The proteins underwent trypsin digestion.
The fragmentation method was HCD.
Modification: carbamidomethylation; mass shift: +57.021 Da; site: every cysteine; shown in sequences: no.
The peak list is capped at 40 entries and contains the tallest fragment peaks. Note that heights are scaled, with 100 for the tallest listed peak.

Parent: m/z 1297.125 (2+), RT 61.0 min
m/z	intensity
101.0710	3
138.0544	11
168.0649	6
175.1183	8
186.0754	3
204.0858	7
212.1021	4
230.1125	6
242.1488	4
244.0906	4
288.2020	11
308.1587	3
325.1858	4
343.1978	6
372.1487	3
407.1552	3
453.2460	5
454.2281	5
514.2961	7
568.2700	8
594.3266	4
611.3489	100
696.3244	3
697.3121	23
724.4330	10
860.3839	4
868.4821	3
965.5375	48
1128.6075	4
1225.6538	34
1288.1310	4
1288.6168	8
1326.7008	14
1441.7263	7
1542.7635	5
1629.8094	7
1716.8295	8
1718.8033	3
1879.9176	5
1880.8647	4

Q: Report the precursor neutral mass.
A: A neutral mass of 2592.235 Da follows from (m/z − 1.00728) × 2.

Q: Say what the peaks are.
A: 175.12 y1 | 288.20 y2 | 514.30 y4 | 611.35 y5 | 724.43 y6 | 868.48 y8 | 965.54 y9 | 1128.61 y10 | 1225.65 y11 | 1326.70 y12 | 1441.73 y13 | 1542.76 y14 | 1629.81 y15 | 1716.83 y16 | 230.11 b2 | 343.20 b3 | 594.33 y5-NH3 | 212.10 b2-H2O | 325.19 b3-H2O | 453.25 b4-H2O | 454.23 b4-NH3 | 568.27 b5-NH3 | 696.32 b6-H2O | 697.31 b6-NH3 | 860.38 b7-NH3 | 101.07 a1 | 1288.62 prec-NH3^2 | 242.15 internal LQ | 244.09 internal NE | 372.15 internal QNE | 407.16 internal NEY

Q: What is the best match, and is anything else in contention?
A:
- QTLQNEYSSTDTPYPGSLPPELR (prob. 0.99)